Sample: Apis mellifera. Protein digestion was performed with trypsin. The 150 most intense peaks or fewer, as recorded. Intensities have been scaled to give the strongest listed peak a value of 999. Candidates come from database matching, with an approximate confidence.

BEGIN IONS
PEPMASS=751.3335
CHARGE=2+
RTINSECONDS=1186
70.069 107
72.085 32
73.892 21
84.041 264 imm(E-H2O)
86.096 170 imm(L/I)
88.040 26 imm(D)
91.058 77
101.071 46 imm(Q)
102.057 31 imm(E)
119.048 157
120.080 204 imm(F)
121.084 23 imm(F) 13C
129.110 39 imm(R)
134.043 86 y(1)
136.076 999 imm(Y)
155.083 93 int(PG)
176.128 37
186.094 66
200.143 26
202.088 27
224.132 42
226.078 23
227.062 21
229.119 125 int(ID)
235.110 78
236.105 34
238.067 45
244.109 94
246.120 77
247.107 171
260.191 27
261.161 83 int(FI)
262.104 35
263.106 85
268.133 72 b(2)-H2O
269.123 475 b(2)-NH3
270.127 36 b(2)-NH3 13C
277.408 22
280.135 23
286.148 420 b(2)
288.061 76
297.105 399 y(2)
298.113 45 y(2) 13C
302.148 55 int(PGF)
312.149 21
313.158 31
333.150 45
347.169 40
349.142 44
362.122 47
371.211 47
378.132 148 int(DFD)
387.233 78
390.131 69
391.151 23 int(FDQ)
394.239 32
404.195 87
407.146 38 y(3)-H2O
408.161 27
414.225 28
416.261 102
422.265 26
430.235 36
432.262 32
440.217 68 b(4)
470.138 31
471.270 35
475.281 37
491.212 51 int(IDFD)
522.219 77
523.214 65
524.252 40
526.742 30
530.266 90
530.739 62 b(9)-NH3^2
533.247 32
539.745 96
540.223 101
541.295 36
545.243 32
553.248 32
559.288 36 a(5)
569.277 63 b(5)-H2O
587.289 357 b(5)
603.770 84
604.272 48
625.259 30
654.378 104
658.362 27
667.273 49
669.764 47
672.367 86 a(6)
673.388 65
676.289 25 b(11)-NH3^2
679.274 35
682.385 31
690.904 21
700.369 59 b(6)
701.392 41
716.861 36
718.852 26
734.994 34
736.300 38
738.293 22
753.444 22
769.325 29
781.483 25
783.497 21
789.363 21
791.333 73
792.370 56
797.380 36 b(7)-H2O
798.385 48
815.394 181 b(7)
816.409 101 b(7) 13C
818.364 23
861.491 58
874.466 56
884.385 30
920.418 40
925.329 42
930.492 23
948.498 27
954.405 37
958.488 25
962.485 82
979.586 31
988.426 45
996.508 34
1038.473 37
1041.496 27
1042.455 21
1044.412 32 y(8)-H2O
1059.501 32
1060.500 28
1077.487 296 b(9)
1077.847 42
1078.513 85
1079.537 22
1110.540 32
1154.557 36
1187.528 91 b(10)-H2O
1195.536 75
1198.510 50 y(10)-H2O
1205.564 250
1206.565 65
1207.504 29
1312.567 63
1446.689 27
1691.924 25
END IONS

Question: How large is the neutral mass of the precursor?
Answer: It is 1500.652 Da, since (m/z − 1.00728) × 2 gives that value.

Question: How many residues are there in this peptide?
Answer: A total of 12 residues.

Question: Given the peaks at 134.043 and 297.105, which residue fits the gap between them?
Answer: Delta = 163.062; match: tyrosine (Y) (residue mass 163.063).

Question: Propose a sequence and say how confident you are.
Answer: ERPGFIDFDQYD
Probability correct: 0.99

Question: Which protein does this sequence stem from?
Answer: Tetratricopeptide repeat protein 25-like (LOC102654740, A0A7M7L588), residues 523 to 534.

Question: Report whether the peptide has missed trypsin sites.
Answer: None present.